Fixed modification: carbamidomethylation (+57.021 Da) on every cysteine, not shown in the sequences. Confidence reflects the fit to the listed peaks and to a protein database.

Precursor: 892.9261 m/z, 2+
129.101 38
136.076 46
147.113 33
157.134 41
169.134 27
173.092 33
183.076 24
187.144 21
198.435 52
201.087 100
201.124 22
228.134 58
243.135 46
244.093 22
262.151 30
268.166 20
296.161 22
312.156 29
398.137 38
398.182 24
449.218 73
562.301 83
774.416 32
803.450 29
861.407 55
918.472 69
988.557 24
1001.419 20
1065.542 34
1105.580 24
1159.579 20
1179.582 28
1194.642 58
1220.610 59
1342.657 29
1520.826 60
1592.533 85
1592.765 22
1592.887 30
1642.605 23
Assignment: EAIEYNFDQIINGMK, 0.99
Modifications: none
Intensity explained: 41%
Protein: Saposin containing protein (G4LVS4)
Residues: 302-316
Measured neutral mass: 1783.838 Da
Peak labels: 129.101 = y1-H2O; 136.076 = Imm-Y; 147.113 = y1; 173.092 = a2; 183.076 = b2-H2O; 201.087 = b2; 296.161 = b3-H2O; 449.218 = y4; 562.301 = y5; 803.450 = y7; 918.472 = y8; 1065.542 = y9; 1179.582 = y10; 1342.657 = y11

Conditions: Biological source: Schistosoma mansoni. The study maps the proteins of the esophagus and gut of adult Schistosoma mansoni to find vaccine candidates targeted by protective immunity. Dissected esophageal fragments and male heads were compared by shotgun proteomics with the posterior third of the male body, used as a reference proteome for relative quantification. Sample details: material: esophageal fragment; time: adult, 45 days after mouse infection. Peptides were produced with trypsin as the protease.